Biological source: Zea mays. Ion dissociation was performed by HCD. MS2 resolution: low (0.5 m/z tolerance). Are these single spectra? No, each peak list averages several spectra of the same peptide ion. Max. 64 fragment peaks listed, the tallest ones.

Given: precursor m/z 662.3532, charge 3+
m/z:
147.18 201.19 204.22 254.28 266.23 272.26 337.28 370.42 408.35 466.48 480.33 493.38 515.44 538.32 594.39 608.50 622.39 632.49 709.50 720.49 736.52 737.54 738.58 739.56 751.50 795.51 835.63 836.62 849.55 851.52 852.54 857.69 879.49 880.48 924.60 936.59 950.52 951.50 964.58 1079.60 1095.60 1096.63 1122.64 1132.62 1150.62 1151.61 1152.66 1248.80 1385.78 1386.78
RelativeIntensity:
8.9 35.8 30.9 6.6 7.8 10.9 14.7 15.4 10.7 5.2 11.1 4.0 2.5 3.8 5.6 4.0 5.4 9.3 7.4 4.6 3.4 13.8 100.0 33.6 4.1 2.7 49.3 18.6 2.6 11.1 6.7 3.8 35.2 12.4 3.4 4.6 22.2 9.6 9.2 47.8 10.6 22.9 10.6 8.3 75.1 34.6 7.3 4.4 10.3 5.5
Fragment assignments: y8 738.58, b12 1150.62, y9 835.63, b11 1079.60, b2 201.19, b12 iso1 1151.61, y8 iso1 739.56, y2 204.22, y9 iso1 836.62, b7 737.54, b9 851.52, b3 272.26, a12 1122.64, y15 1385.78, b10 964.58, y1 147.18, b12-H2O 1132.62, a7 709.50, b9 iso1 852.54, b3-H2O 254.28, y15 iso1 1386.78, y14 1248.80, y18++ 857.69
Peptide: SLAEQAHGGLDAPPAAVPVGK
Certainty: 0.99
Formula: C87H141N25O28
Monoisotopic mass: 1984.0378 Da
Cleavages seen: 11 of 20